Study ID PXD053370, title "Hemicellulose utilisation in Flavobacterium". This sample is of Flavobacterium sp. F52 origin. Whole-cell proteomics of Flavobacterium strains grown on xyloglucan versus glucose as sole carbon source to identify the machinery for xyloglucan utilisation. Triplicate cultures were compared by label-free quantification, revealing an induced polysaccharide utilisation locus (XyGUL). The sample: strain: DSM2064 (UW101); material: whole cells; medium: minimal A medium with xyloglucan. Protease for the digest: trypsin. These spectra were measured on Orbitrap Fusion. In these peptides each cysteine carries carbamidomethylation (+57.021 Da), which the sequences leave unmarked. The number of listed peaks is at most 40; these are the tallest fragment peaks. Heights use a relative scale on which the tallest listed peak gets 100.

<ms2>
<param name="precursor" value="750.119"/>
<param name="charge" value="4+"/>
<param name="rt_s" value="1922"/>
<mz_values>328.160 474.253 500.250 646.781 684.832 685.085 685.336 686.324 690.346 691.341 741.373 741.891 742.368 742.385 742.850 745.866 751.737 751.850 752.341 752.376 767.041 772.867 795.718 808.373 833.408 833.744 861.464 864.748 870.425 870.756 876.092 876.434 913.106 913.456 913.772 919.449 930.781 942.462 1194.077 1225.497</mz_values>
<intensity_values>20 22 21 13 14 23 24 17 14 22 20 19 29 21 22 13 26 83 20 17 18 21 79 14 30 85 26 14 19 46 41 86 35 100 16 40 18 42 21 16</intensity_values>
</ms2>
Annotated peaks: 474.253 is y8++, 691.341 is y12++, 772.867 is y13++, 913.456 is y16++, 690.346 is y18+++, 795.718 is y21+++, 833.408 is y22+++, 876.092 is y23+++, 942.462 is y25+++, 500.250 is b5, 745.866 is prec-NH3++++, 328.160 is internal AQQ, 833.744 is y22+++ 13C, 876.434 is y23+++ 13C
Plausible peptides:
1. TAAQQISDNDKPLAYGYVDDRDVLMAK: good
Calculated monoisotopic mass: 2996.4550 Da; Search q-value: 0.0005